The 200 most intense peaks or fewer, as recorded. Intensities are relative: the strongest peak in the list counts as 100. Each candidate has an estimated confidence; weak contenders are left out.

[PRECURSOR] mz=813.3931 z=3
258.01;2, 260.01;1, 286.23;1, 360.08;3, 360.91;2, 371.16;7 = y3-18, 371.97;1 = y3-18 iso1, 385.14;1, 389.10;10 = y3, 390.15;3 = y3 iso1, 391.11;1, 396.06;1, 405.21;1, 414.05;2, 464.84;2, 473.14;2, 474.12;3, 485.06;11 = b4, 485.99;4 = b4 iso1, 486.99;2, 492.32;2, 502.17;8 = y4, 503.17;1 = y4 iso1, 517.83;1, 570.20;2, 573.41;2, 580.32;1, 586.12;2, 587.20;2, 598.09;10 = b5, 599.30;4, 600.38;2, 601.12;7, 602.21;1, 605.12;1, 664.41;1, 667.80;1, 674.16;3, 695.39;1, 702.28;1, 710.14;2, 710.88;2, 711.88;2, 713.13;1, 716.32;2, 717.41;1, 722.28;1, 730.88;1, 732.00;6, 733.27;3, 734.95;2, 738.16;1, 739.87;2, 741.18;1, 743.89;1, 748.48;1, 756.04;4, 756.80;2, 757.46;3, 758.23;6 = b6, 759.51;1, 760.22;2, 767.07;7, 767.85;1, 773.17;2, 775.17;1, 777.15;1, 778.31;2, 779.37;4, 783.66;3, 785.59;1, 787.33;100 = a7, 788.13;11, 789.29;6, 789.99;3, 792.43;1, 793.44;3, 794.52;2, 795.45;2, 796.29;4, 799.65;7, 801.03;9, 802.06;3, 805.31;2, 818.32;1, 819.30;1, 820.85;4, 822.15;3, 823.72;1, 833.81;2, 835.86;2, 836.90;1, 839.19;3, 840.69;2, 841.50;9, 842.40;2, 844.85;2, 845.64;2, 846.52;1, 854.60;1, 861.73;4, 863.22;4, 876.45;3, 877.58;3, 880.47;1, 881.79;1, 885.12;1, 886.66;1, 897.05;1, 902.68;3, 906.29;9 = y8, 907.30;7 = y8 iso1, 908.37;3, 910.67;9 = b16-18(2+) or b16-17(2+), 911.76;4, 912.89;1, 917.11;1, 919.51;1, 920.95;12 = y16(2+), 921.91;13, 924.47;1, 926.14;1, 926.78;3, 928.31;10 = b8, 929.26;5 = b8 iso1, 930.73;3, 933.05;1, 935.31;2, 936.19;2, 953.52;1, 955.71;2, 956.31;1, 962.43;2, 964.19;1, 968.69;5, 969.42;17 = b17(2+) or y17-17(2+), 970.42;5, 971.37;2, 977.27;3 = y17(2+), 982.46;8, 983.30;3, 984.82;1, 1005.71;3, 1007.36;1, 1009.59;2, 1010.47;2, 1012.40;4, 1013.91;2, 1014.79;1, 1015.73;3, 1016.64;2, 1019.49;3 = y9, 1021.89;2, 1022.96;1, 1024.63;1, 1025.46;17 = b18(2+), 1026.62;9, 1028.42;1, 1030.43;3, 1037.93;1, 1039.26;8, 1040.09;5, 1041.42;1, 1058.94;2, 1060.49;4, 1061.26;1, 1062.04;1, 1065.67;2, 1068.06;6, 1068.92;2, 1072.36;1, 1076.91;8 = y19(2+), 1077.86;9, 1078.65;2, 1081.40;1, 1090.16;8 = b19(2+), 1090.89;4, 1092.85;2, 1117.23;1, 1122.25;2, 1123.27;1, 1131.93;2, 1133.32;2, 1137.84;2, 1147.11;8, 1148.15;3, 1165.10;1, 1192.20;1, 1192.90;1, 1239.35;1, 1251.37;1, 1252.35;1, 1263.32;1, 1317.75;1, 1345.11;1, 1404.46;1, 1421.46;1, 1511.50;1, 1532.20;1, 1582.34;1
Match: (cam)-DLQAIC(cam)GLSC(cam)DELSSMVLELK
P(correct): 65%
Next best: D(cam)LQAIC(cam)GLSC(cam)DELSSMVLELK - 5%
Same sequence; the site is what is uncertain.

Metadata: Digestion enzyme: trypsin. Fragmentation was done with CID. MS2 resolution: low (0.5 m/z tolerance).